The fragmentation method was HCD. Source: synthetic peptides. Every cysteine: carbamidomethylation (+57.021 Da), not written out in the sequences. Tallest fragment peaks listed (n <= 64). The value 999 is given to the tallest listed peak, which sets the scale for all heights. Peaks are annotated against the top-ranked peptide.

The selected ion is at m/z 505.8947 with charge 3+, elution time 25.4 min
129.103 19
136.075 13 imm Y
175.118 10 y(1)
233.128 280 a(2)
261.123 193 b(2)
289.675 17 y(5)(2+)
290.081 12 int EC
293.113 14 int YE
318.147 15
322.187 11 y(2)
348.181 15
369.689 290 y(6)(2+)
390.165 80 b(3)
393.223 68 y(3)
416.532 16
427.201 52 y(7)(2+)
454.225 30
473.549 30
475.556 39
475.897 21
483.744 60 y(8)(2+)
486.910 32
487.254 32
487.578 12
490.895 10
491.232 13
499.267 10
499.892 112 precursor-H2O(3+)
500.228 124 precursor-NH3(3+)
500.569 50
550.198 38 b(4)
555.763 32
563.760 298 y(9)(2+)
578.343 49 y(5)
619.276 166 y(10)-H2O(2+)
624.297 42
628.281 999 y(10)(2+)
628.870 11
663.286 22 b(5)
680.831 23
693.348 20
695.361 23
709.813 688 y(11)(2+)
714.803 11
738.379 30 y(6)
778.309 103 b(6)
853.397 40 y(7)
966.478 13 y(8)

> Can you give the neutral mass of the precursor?
The neutral mass is 1514.662 Da, from (m/z − 1.00728) × 3.

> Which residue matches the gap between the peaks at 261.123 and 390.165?
Taking the difference yields 129.042, in agreement with glutamate (E), residue mass 129.043.

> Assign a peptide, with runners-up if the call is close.
PYECIDCGKAFR [very high]

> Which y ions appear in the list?
y1, y2, y3, y5, y6, y7, y8, y9, y10 and y11.